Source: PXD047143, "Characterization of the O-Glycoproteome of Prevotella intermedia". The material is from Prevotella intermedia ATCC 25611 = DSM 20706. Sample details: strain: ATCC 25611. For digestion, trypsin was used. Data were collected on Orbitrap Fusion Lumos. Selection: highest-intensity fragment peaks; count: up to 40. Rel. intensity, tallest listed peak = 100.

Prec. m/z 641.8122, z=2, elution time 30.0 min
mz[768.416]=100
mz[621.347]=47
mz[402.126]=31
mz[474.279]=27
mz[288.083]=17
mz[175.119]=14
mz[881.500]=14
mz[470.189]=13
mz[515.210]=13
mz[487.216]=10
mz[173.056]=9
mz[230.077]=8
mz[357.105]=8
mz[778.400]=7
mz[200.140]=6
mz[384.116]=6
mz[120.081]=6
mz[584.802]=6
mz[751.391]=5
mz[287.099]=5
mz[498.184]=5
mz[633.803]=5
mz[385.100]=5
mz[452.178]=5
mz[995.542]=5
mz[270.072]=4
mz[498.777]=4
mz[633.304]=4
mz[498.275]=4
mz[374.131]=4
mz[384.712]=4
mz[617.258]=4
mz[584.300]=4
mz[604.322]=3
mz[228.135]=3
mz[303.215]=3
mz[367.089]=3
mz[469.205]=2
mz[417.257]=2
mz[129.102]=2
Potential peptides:
- DGDNIFFGNKR: 99%
Chemical formula: C56H83N17O18
Calculated monoisotopic mass: 1281.6102 Da
Precursor mass error: -0.3 ppm
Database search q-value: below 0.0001
Source protein: Uncharacterized protein (CTI18_03575, A0A2G8IAC2)
Location: 433-443
Species: Prevotella intermedia
Order not fixed by the main ion series: none
Fragment ions:
120.081,Imm-F
173.056,b(2)
175.119,y(1)
200.140,internal-NI-CO
228.135,internal-NI
230.077,internal-DN
270.072,b(3)-H2O
287.099,internal-GDN
288.083,b(3)
303.215,y(2)
374.131,a(4)
384.116,b(4)-H2O
384.712,y(6)++
385.100,b(4)-NH3
402.126,b(4)
417.257,y(3)
474.279,y(4)
487.216,a(5)
498.184,b(5)-NH3
498.275,y(8)++
498.777,y(8)++ iso1
515.210,b(5)
584.300,y(10)++
604.322,y(5)-NH3
621.347,y(5)
633.304,precursor-NH3++
633.803,precursor-NH3++ iso1
751.391,y(6)-NH3
768.416,y(6)
881.500,y(7)
995.542,y(8)